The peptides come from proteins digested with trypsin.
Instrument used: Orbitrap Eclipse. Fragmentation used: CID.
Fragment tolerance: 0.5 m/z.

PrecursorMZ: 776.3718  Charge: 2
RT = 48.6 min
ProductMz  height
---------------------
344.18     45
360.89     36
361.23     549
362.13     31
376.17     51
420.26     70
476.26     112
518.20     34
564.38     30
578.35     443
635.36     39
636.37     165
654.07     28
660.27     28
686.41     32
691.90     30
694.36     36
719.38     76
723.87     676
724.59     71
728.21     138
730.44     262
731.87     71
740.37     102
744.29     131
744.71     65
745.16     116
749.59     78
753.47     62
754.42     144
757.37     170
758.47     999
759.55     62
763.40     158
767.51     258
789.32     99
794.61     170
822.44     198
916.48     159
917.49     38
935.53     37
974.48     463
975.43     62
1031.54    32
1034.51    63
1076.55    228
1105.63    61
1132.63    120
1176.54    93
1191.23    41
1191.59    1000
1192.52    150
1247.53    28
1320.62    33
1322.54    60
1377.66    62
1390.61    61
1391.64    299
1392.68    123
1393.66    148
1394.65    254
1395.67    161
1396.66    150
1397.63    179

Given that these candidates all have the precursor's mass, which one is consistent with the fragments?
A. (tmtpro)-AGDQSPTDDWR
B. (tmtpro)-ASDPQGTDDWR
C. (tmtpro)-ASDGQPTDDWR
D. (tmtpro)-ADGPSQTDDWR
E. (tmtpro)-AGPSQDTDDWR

Pick C, (tmtpro)-ASDGQPTDDWR. Per candidate, the matched b and y ions number 10 for A, 11 for B, 14 for C, 8 for D and 10 for E.

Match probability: 99%
Fragment ions:
y2-NH3: 344.18
y2: 361.23
y2 isotope: 362.13
b1: 376.17
y3: 476.26
b3: 578.35
b4: 635.36
b5: 763.40
parent-H2O++: 767.51
y6: 789.32
y8: 974.48
y8 isotope: 975.43
b8: 1076.55
y10: 1176.54
b9: 1191.59
b9 isotope: 1192.52
b10: 1377.66